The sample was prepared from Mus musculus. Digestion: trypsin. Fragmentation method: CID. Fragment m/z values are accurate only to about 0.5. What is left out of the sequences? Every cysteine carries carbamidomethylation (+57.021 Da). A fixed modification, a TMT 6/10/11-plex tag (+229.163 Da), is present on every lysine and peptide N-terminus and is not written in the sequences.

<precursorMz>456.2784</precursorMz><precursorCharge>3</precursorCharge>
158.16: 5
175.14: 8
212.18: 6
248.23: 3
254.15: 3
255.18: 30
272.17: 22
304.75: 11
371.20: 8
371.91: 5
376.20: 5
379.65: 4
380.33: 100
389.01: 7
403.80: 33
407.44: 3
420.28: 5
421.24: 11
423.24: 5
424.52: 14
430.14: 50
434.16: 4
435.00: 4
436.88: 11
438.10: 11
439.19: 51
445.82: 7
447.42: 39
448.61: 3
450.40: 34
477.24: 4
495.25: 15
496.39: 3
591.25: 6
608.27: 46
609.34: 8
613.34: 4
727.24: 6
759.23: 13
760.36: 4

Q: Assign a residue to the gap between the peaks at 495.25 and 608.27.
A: With a residue mass of 113.08, leucine or isoleucine (L/I) matches the gap of 113.02.

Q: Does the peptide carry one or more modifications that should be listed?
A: No modification to report.

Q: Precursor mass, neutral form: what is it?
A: Mass (neutral) 1365.813 Da, computed as (m/z − 1.00728) × 3.

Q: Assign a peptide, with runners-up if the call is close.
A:
1. QHIPANTK [highly likely]

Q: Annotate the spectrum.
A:
mz,ion
248.23,b2 2+
304.75,b3 2+
371.20,y5-H2O 2+
376.20,y1
380.33,y5 2+
436.88,y6 2+ or b6-H2O 2+
445.82,b6 2+
450.40,prec-H2O 3+
495.25,b2
608.27,b3
609.34,b3 13C
759.23,y5
760.36,y5 13C

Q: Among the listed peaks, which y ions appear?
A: y1 and y5.

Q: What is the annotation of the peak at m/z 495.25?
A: Ion b2 is the peak at m/z 495.25: the first 2 residues (QH), charge 1+.